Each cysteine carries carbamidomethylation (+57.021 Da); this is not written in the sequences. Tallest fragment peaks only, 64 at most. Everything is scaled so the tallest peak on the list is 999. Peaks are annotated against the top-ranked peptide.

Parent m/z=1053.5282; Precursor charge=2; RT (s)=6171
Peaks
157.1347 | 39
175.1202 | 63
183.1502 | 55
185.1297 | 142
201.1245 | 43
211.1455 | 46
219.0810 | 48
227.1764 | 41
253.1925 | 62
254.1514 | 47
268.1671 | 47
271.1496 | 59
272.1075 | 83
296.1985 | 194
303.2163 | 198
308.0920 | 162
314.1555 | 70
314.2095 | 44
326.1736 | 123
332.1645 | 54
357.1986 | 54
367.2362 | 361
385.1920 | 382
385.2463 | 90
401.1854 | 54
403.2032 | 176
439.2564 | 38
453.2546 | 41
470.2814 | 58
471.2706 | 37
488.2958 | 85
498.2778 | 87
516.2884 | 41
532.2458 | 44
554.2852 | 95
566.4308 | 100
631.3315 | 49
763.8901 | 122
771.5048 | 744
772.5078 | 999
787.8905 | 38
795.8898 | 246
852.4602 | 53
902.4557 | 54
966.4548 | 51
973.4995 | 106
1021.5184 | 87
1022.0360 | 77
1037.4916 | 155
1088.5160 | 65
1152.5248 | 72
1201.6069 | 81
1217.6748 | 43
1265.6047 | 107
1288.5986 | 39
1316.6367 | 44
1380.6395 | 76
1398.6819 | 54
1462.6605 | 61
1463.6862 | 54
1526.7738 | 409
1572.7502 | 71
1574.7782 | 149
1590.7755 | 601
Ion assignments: y2 303.2163, y8 966.4548, y9 1037.4916, y10 1152.5248, y11 1265.6047, y12 1380.6395, y14 1590.7755, y14^2 795.8898, b2 185.1297, b4 403.2032, b5 516.2884, y5-17 631.3315, y8-64 902.4557, y9-64 973.4995, y10-64 1088.5160, y11-64 1201.6069, y12-64 1316.6367, y14-64 1526.7738, y14-18 1572.7502, y14-64^2 763.8901, b4-18 385.1920, b5-18 498.2778, a2 157.1347, a5 488.2958, MSI-18 internal 314.1555, PID internal 326.1736, MSI internal 332.1645, IPID internal 439.2564, PIDID internal 554.2852
Leading candidate: IAMSIPIDIDAGM(ox)NMVDRK
Certainty: 0.60
Not ruled out: IAMSIPIDIDAGMNM(ox)VDRK, 0.35
The fragments leave the site open.
Organism: Ixodes scapularis; Observed mass: 2105.042 Da

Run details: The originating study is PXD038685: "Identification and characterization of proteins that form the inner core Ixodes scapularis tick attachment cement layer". The study's record names Ixodes scapularis and Oryctolagus cuniculus. The study identifies proteins forming the inner core layer of Ixodes scapularis attachment cement, aiming to find targets whose disruption would prevent tick feeding. Cement was isolated by laser-capture microdissection from cryosections of rabbit skin biopsies at sites where adult female ticks had been attached for 6 h or 24 h, and proteins were identified by LC-MS/MS, with unfed tick mouthparts used for comparison. Digested with trypsin. Spectra from Q Exactive HF.